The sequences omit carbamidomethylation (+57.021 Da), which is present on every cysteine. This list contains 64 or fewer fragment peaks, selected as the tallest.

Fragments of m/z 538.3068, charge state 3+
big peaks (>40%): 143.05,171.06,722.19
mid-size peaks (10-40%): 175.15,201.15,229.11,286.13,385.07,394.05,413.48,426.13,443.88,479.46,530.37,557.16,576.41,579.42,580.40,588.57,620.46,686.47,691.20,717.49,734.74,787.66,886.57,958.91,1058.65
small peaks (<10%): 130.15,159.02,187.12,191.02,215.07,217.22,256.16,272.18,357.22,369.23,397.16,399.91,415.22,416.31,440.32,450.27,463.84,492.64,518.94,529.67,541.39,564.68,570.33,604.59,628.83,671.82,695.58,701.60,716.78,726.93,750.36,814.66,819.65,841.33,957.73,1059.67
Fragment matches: 143.05: a2 | 171.06: b2 | 175.15: y1 | 357.22: b4 | 440.32: b10-H2O++ | 443.88: y8++ | 479.46: y9++ | 529.67: y10++ | 570.33: y5-H2O or y11-H2O++ | 579.42: y11++ | 588.57: y5 | 628.83: y12++ | 686.47: y13++ | 722.19: y14++ | 787.66: y7 | 886.57: y8 | 957.73: y9 | 1058.65: y10 | 1059.67: y10 isotope
Suggested sequence: GIADVVTAVAQGDLKR 0.99
Modified residues: none | Chemical formula: C69H121N21O23 | Theoretical neutral mass: 1611.8944 Da | Precursor mass error: +2.6 ppm | Bonds covered: 10 of 15 | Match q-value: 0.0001 | Measured neutral mass: 1611.899 Da

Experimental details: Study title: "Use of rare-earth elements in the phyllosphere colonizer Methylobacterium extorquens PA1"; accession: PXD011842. Sampled organism(s): Methylorubrum extorquens PA1. Sample details: strain: PA1; material: bacterial cells. Protein digestion was performed with trypsin. Instrument = Orbitrap Fusion; fragmentation = HCD. Fragment masses are of low resolution, good to about 0.5 m/z.